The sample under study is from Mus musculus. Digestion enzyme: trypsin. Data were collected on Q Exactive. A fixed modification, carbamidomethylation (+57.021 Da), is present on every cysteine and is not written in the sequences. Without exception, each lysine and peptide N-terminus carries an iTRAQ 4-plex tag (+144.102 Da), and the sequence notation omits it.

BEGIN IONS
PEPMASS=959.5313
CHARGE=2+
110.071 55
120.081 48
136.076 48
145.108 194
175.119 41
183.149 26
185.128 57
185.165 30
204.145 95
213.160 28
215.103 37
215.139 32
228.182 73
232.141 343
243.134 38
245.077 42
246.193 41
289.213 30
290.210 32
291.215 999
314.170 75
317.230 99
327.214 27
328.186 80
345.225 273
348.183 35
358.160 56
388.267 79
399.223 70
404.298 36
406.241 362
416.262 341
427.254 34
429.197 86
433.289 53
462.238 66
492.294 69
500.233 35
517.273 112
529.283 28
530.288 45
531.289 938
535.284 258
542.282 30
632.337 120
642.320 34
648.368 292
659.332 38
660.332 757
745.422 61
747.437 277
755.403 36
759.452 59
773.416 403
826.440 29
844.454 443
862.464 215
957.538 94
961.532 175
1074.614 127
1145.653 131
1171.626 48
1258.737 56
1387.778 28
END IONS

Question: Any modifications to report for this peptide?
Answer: No modifications to list.

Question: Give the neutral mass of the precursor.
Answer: The m/z less the proton mass (1.00728), all multiplied by 2, is 1917.048 Da.

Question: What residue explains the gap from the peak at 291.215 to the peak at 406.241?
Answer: The gap is 115.026, which matches aspartate (D), residue mass 115.027.

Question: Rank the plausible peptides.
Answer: {"SLADELALVDVLEDK": "99%"}

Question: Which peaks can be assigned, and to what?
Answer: [(291.215, "y1 +K"), (406.241, "y2 +D"), (535.284, "y3 +E"), (648.368, "y4 +L"), (747.437, "y5 +V"), (862.464, "y6 +D"), (961.532, "y7 +V"), (1074.614, "y8 +L"), (1145.653, "y9 +A"), (1258.737, "y10 +L"), (1387.778, "y11 +E"), (232.141, "b1 +S"), (345.225, "b2 +L"), (416.262, "b3 +A"), (531.289, "b4 +D"), (660.332, "b5 +E"), (773.416, "b6 +L"), (844.454, "b7 +A"), (957.538, "b8 +L"), (1171.626, "b10 +VD"), (517.273, "y3-H2O"), (327.214, "b2-H2O"), (642.320, "b5-H2O"), (755.403, "b6-H2O"), (826.440, "b7-H2O"), (204.145, "a1"), (317.230, "a2"), (388.267, "a3"), (632.337, "a5"), (745.422, "a6"), (185.128, "LA internal"), (185.165, "LV-CO internal"), (213.160, "LV internal"), (215.103, "VD internal"), (215.139, "EL-CO internal"), (243.134, "EL internal"), (245.077, "DE internal"), (314.170, "ELA internal"), (328.186, "LVD internal"), (358.160, "DEL internal"), (399.223, "ALVD internal"), (427.254, "ELAL internal"), (429.197, "LADE internal"), (145.108, "intact tag")]

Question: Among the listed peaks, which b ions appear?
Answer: b1, b2, b3, b4, b5, b6, b7, b8 and b10.

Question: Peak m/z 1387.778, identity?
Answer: m/z 1387.778 is due to y11, that is, the last 11 residues (ELALVDVLEDK), charge 1+.

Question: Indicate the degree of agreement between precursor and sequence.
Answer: -3.6 ppm, based on a calculated m/z of 959.5348.

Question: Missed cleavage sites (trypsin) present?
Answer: Count: 0.